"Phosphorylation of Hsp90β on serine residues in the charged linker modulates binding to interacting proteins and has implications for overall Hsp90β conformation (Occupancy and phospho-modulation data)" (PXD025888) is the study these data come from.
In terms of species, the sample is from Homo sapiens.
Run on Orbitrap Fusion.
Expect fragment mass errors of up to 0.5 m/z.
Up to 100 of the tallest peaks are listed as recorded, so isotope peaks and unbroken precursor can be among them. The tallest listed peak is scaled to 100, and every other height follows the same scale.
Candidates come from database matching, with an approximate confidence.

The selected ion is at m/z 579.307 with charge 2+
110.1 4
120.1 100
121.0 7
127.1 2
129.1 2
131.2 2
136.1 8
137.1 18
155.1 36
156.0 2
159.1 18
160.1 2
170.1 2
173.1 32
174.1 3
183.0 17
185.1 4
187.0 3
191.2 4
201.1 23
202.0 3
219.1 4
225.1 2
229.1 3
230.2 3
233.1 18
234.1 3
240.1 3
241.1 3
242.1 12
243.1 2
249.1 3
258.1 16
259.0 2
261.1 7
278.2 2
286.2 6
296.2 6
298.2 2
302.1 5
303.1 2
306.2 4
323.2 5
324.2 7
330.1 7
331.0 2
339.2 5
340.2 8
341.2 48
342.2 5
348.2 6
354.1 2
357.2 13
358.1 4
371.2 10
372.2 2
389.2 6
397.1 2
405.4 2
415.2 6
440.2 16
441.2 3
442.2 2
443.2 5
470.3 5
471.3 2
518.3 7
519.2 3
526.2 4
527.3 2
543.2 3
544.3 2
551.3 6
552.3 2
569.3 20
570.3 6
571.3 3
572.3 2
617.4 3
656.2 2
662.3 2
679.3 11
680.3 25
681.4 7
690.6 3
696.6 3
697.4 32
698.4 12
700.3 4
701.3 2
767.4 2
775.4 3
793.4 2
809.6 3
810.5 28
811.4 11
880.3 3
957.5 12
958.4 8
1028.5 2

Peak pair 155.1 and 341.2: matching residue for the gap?
They sit 186.1 apart, and that matches tryptophan (W) (residue mass 186.1).

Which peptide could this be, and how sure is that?
EAFLQEVWK[+8.0142], almost certain

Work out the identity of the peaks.
120.1 [imm(F)], 137.1 [y1-H2O], 155.1 [y1], 159.1 [imm(W)], 173.1 [a2], 183.0 [b2-H2O], 201.1 [b2], 323.2 [y2-H2O], 324.2 [y2-NH3], 330.1 [b3-H2O], 340.2 [y5-H2O(2+)], 341.2 [y2], 348.2 [b3], 440.2 [y3], 441.2 [y3 isotope], 443.2 [b4-H2O], 551.3 [y4-H2O], 569.3 [y4], 679.3 [y5-H2O], 680.3 [y5-NH3], 681.4 [y5-NH3 isotope], 697.4 [y5], 698.4 [y5 isotope], 700.3 [b6-H2O], 793.4 [y6-NH3], 810.5 [y6], 811.4 [y6 isotope], 957.5 [y7], 958.4 [y7 isotope]

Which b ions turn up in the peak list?
b2 and b3.

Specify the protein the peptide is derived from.
Valine--tRNA ligase (VARS1, P26640), residues 410 to 418.

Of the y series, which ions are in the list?
y1, y2, y3, y4, y5, y6 and y7.

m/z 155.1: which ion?
Ion: y1. m/z: 155.1. Corresponds to the last residue (K), charge 1+.